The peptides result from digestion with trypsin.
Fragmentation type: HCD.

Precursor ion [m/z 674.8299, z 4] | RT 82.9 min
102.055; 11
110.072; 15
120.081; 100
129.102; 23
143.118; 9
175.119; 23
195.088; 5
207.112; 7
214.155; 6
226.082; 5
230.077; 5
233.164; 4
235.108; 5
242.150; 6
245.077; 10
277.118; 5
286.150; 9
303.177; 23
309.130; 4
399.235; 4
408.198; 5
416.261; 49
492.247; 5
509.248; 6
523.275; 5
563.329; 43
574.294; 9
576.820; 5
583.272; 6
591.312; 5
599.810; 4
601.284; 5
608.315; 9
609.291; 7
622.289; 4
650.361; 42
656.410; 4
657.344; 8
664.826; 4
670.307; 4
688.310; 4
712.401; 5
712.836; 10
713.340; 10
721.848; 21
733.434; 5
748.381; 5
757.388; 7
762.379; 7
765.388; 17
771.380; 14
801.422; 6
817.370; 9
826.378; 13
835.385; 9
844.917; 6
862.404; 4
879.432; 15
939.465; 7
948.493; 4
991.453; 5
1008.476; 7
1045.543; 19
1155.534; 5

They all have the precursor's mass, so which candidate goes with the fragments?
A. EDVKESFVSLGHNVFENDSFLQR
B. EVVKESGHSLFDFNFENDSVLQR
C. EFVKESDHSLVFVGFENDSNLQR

Candidate A.

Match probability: 99%
Marked peaks:
m/z 120.081: imm. F
m/z 416.261: y3
m/z 563.329: y4
m/z 650.361: y5
m/z 175.119: y1
m/z 303.177: y2
m/z 721.848: b13(2+)
m/z 765.388: y6
m/z 110.072: imm. H
m/z 879.432: y7
m/z 771.380: b14(2+)
m/z 102.055: a1
m/z 245.077: b2
m/z 713.340: b13-17(2+)
m/z 712.836: b13-18(2+)
m/z 817.370: b7-18
m/z 286.150: y2-17
m/z 835.385: b7
m/z 762.379: b14-18(2+)
m/z 207.112: internal SF-28
m/z 1008.476: y8
m/z 242.150: internal LQ
m/z 214.155: internal LQ-28
m/z 583.272: b5-18
m/z 844.917: b15(2+)
m/z 230.077: internal ND
m/z 277.118: internal FE
m/z 235.108: internal SF
m/z 601.284: b5
m/z 991.453: y8-17
m/z 492.247: internal KESF
m/z 1155.534: y9
m/z 195.088: internal GH
m/z 408.198: internal GHNV
m/z 664.826: b12(2+)
m/z 670.307: b6-18
m/z 688.310: b6
m/z 309.130: internal GHN
m/z 862.404: y7-17
m/z 399.235: y3-17